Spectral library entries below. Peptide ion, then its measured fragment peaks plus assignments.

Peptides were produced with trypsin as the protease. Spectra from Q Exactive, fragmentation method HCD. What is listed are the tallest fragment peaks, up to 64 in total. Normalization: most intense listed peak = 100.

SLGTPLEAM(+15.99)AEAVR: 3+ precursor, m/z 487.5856
(101.071, 6)
(102.055, 7) [immonium E]
(110.072, 4)
(120.081, 11)
(129.102, 10)
(130.086, 3)
(136.076, 6)
(138.055, 4)
(141.102, 4)
(143.118, 5)
(147.112, 5)
(155.081, 6)
(156.102, 3)
(157.134, 7)
(158.092, 5) [y1-NH3]
(159.076, 5) [int(GT)]
(171.077, 10)
(173.128, 50) [a2]
(175.119, 28) [y1]
(183.113, 7) [b2-H2O]
(183.149, 14) [int(PL-CO)]
(186.088, 3)
(201.123, 100) [b2]
(211.144, 8) [int(PL)]
(219.080, 12) [int(AM(+15.99))]
(229.118, 18)
(240.134, 3) [b3-H2O]
(245.113, 3)
(254.149, 4)
(258.145, 3) [b3]
(271.176, 4)
(283.107, 4)
(288.202, 9)
(301.117, 9)
(340.187, 6) [int(PLE)]
(344.146, 3)
(345.225, 9) [y3]
(346.673, 3) [y6(2+)]
(375.235, 4)
(451.265, 20)
(474.267, 11) [y4]
(506.275, 6)
(519.780, 4) [y10-CH4SO(2+)]
(545.304, 22) [y5]
(547.282, 5)
(551.781, 12) [y10(2+)]
(557.305, 4)
(574.335, 5)
(612.314, 6)
(614.328, 6)
(628.337, 5) [y6-CH4SO]
(630.323, 23)
(646.348, 4)
(675.358, 11)
(680.366, 4) [b7-H2O]
(692.341, 6) [y6]
(699.379, 5) [y7-CH4SO]
(713.358, 4)
(727.336, 9)
(729.353, 13)
(745.350, 43)
(763.375, 7) [y7]
(828.426, 6) [y8-CH4SO]
(892.419, 11) [y8]
Assignment confidence: almost certain, 99%

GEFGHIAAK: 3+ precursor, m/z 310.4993
(70.066, 15)
(72.082, 13)
(84.045, 24) [immonium E-H2O]
(84.081, 45) [immonium K-NH3]
(86.097, 44) [immonium L/I]
(96.045, 10)
(102.055, 30) [immonium E]
(110.072, 27) [immonium H]
(113.071, 4)
(114.055, 4)
(118.050, 4)
(120.081, 100) [immonium F]
(124.040, 17)
(129.102, 45) [y1-H2O]
(130.086, 25) [y1-NH3]
(132.081, 12)
(136.076, 10)
(141.066, 56)
(142.050, 4)
(143.118, 4)
(144.080, 5)
(147.113, 31) [y1]
(159.076, 65) [a2]
(167.081, 4)
(167.093, 5) [int(GH-CO)]
(170.060, 8)
(175.119, 17)
(177.102, 22) [int(FG-CO)]
(185.092, 21)
(185.128, 4) [int(IA)]
(187.071, 21) [b2]
(195.088, 16) [int(GH)]
(205.097, 4) [int(FG)]
(213.086, 5)
(216.114, 6)
(218.150, 12) [y2]
(223.155, 5) [int(HI-CO)]
(231.113, 14)
(233.165, 5)
(251.150, 5) [int(HI)]
(262.152, 14)
(270.168, 29) [y5(2+)]
(272.647, 6)
(282.145, 5)
(289.186, 19) [y3]
(298.679, 35) [y6(2+)]
(303.177, 13)
(308.171, 7) [int(GHI)]
(342.156, 17) [int(FGH)]
(359.192, 4)
(372.213, 23) [y7(2+)]
(375.235, 8)
(379.208, 8) [int(GHIA)]
(402.271, 19) [y4]
(409.219, 22)
(416.263, 9)
(425.190, 4)
(427.727, 6) [y8-H2O(2+)]
(450.243, 5)
(453.188, 4)
(506.276, 4)
(526.278, 6)
(539.329, 4) [y5]
(596.350, 15) [y6]
Assignment confidence: almost certain, 99%

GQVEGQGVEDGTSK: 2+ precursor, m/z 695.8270
(96.774, 8)
(101.071, 13) [immonium Q]
(102.056, 6) [immonium E]
(129.066, 7)
(129.102, 15) [y1-H2O]
(145.098, 9)
(147.113, 10) [y1]
(169.061, 22) [b2-NH3]
(173.092, 6)
(175.119, 20)
(186.087, 90) [b2]
(201.123, 14)
(204.134, 11)
(229.118, 18)
(231.098, 11)
(249.109, 9)
(261.157, 7)
(272.172, 19)
(285.156, 24) [b3]
(315.131, 7) [int(EGQ)]
(318.109, 11)
(342.133, 7)
(360.117, 14)
(362.204, 7)
(390.179, 6)
(392.216, 16) [y4]
(414.201, 8) [b4]
(447.150, 14)
(489.165, 20)
(498.249, 17)
(507.240, 22) [y5]
(536.284, 11)
(538.288, 39)
(576.190, 14)
(590.198, 13)
(603.290, 7) [y12(2+)]
(608.220, 13)
(613.304, 9)
(624.308, 7)
(633.853, 6)
(634.347, 7)
(635.353, 52)
(636.268, 16)
(636.364, 8)
(642.854, 100)
(643.846, 22)
(650.316, 21)
(667.329, 10)
(677.326, 14)
(678.313, 15)
(686.321, 10)
(686.814, 11) [p-H2O(2+)]
(735.355, 6) [y7]
(744.408, 6)
(792.373, 33) [y8]
(884.406, 6) [b9]
(898.416, 8)
(920.438, 7) [y9]
(932.506, 7)
(977.456, 40) [y10]
(1047.541, 7)
(1088.483, 8) [y11-H2O]
(1106.498, 33) [y11]
(1205.572, 21) [y12]
Assignment confidence: almost certain, 99%